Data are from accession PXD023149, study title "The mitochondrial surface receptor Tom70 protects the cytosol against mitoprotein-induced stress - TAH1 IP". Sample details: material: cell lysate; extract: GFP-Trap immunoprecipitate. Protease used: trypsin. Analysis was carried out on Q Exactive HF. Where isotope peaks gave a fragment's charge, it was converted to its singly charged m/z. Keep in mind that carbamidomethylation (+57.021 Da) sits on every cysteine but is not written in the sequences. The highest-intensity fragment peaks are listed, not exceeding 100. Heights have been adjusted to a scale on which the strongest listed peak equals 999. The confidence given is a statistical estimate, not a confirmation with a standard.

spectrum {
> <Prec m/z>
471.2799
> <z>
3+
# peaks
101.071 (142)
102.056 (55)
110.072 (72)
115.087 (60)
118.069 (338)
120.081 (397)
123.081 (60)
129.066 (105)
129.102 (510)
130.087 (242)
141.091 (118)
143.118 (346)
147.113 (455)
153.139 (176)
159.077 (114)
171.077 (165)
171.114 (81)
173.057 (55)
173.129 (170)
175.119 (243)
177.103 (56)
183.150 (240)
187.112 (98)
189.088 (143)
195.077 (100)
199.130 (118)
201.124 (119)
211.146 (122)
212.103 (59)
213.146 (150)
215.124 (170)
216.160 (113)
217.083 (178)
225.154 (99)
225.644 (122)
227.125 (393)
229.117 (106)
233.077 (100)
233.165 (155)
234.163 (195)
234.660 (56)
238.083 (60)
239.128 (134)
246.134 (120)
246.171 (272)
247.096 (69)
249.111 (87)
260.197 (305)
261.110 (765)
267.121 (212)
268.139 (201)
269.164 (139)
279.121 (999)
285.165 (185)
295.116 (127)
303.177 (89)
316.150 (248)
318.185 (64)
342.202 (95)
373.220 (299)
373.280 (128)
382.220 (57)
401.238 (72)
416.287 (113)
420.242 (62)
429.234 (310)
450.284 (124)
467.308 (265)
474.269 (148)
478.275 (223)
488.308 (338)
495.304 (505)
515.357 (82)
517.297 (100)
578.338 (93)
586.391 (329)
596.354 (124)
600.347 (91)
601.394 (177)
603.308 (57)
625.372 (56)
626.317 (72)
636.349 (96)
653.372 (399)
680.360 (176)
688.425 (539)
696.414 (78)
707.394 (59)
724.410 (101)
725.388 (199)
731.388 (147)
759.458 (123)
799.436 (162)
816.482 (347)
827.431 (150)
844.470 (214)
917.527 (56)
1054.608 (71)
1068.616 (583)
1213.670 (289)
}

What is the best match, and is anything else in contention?
QRPITGASLDLIK [high, 99%]

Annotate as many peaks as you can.
101.07 [a1], 129.10 [y1-H2O], 130.09 [y1-NH3], 147.11 [y1], 260.20 [y2], 268.14 [b2-NH3], 285.17 [b2], 316.15 [internal SLD], 318.19 [b6-H2O²⁺], 342.20 [internal LDL], 373.28 [y3], 382.22 [b3], 429.23 [internal SLDL], 467.31 [a4], 478.28 [b4-NH3], 488.31 [y4], 495.30 [b4], 578.34 [b5-H2O], 596.35 [b5], 601.39 [y5], 636.35 [b6-NH3], 653.37 [b6], 688.43 [y6], 696.41 [a7], 724.41 [b7], 759.46 [y7], 816.48 [y8], 917.53 [y9]

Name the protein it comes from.
Large ribosomal subunit protein eL24A (RPL24A, P04449), residues 79 to 91 (other genes whose proteins hold it: 1).

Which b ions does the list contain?
b2, b3, b4, b5, b6 and b7.

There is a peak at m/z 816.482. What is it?
The peak at m/z 816.482 comes from y8, that is, the last 8 residues (GASLDLIK), charge 1+.